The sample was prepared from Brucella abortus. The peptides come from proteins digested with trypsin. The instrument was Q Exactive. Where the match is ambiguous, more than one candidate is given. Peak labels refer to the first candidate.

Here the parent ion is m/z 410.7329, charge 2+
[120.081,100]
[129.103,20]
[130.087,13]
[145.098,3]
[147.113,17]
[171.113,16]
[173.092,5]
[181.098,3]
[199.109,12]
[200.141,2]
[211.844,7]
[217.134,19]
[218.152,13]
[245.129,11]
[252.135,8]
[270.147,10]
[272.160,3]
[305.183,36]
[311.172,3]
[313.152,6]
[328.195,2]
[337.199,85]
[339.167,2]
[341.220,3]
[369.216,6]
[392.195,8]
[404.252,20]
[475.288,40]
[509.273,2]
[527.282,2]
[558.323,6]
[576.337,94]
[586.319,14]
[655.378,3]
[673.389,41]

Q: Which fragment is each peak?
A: 120.08 (immonium F), 576.34 (y_6), 337.20 (y_7(2+)), 673.39 (y_7), 475.29 (y_5), 305.18 (y_3), 404.25 (y_4), 129.10 (y_1-18), 217.13 (a_2), 147.11 (y_1), 171.11 (internal AV), 218.15 (y_2), 130.09 (y_1-17), 199.11 (internal PT), 245.13 (b_2), 270.15 (internal PTA), 252.14 (internal PTA-18), 369.22 (internal PTAV), 558.32 (y_6-18), 173.09 (internal TA), 272.16 (internal TAV), 145.10 (internal TA-28), 181.10 (internal PT-18), 655.38 (y_7-18), 200.14 (y_2-18), 527.28 (internal PTAVSA), 328.20 (y_7-18(2+))

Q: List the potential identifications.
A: FPTAVSAK
Conf.: 0.99

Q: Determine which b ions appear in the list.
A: b2.

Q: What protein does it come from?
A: Antifreeze protein (BruAb1_0651, Q57EA8), residues 158 to 165.

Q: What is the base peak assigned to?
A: The ion at m/z 120.081 is immonium F, corresponding to the immonium ion of phenylalanine.

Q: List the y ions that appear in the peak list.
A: y1, y2, y3, y4, y5, y6 and y7.